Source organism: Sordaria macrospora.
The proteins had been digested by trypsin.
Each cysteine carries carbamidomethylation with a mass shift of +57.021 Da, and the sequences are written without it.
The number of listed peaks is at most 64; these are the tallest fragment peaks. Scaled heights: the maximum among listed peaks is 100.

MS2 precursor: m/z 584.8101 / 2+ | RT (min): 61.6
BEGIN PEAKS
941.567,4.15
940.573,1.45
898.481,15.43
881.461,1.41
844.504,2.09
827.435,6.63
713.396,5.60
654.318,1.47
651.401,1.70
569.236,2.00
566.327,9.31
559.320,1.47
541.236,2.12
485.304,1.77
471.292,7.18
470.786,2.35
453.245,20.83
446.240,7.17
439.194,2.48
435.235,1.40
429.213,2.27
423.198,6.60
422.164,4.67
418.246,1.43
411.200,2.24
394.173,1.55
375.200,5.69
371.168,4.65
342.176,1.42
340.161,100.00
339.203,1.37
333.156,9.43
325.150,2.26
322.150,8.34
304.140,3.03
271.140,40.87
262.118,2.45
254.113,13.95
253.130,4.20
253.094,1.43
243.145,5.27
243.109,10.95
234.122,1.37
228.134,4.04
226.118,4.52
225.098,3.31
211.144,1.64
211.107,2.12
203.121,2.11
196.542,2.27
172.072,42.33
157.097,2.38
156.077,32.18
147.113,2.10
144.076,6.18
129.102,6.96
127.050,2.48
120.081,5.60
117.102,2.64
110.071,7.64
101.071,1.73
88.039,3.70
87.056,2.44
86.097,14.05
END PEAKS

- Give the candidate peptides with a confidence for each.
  {"NGVANFLLPSH": "almost certain"}

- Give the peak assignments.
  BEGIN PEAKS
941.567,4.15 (unknown)
940.573,1.45 (unknown)
898.481,15.43 (y8)
881.461,1.41 (y8-NH3)
844.504,2.09 (unknown)
827.435,6.63 (y7)
713.396,5.60 (y6)
654.318,1.47 (unknown)
651.401,1.70 (unknown)
569.236,2.00 (unknown)
566.327,9.31 (y5)
559.320,1.47 (unknown)
541.236,2.12 (unknown)
485.304,1.77 (unknown)
471.292,7.18 (unknown)
470.786,2.35 (unknown)
453.245,20.83 (y4)
446.240,7.17 (internal ANFL)
439.194,2.48 (b5-NH3)
435.235,1.40 (y4-H2O)
429.213,2.27 (unknown)
423.198,6.60 (unknown)
422.164,4.67 (unknown)
418.246,1.43 (unknown)
411.200,2.24 (unknown)
394.173,1.55 (unknown)
375.200,5.69 (internal NFL)
371.168,4.65 (unknown)
342.176,1.42 (b4)
340.161,100.00 (y3)
339.203,1.37 (unknown)
333.156,9.43 (internal ANF)
325.150,2.26 (b4-NH3)
322.150,8.34 (y3-H2O)
304.140,3.03 (unknown)
271.140,40.87 (b3)
262.118,2.45 (internal NF)
254.113,13.95 (b3-NH3)
253.130,4.20 (b3-H2O)
253.094,1.43 (unknown)
243.145,5.27 (a3)
243.109,10.95 (y2)
234.122,1.37 (internal NF-CO)
228.134,4.04 (internal GVA)
226.118,4.52 (unknown)
225.098,3.31 (y2-H2O)
211.144,1.64 (internal LP)
211.107,2.12 (unknown)
203.121,2.11 (unknown)
196.542,2.27 (unknown)
172.072,42.33 (b2)
157.097,2.38 (internal GV)
156.077,32.18 (y1)
147.113,2.10 (unknown)
144.076,6.18 (a2)
129.102,6.96 (internal GV-CO)
127.050,2.48 (unknown)
120.081,5.60 (F immonium)
117.102,2.64 (unknown)
110.071,7.64 (H immonium)
101.071,1.73 (unknown)
88.039,3.70 (unknown)
87.056,2.44 (a1)
86.097,14.05 (L/I immonium)
END PEAKS